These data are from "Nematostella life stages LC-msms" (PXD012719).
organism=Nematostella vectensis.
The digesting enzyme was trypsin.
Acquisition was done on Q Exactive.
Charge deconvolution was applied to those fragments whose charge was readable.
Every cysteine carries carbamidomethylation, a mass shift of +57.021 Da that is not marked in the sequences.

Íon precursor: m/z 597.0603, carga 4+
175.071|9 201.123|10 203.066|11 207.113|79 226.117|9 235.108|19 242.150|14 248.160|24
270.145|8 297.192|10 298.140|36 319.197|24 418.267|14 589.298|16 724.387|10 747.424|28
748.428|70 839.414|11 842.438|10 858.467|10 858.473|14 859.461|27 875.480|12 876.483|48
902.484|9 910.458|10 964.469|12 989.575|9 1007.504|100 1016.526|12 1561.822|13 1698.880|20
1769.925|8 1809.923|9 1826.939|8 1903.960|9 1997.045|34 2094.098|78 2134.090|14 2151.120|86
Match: AYGPGLQHAQLNKPADFTVETK
How sure: 99%
Also possible: none found
Mods: none | Precursor mass error: -0.2 ppm | Bonds covered: 11 of 21 | Organism: Nematostella vectensis | Measured neutral mass: 2384.212 Da | Residues whose order the peaks leave open: A1-Y2, G5-L6, A9-K13, F17-E20, T21-K22
Fragment annotation:
175.071|9(n/a) 201.123|10(int(TV)) 203.066|11(n/a) 207.113|79(a2) 226.117|9(n/a) 235.108|19(b2) 242.150|14(int(LQ)) 248.160|24(y2)
270.145|8(n/a) 297.192|10(int(KPA)) 298.140|36(n/a) 319.197|24(n/a) 418.267|14(n/a) 589.298|16(n/a) 724.387|10(y6) 747.424|28(n/a)
748.428|70(n/a) 839.414|11(y7) 842.438|10(n/a) 858.467|10(n/a) 858.473|14(n/a) 859.461|27(n/a) 875.480|12(n/a) 876.483|48(n/a)
902.484|9(n/a) 910.458|10(y8) 964.469|12(n/a) 989.575|9(n/a) 1007.504|100(y9) 1016.526|12(n/a) 1561.822|13(y14) 1698.880|20(y15)
1769.925|8(n/a) 1809.923|9(y16-NH3) 1826.939|8(y16) 1903.960|9(n/a) 1997.045|34(y18) 2094.098|78(y19) 2134.090|14(y20-NH3) 2151.120|86(y20)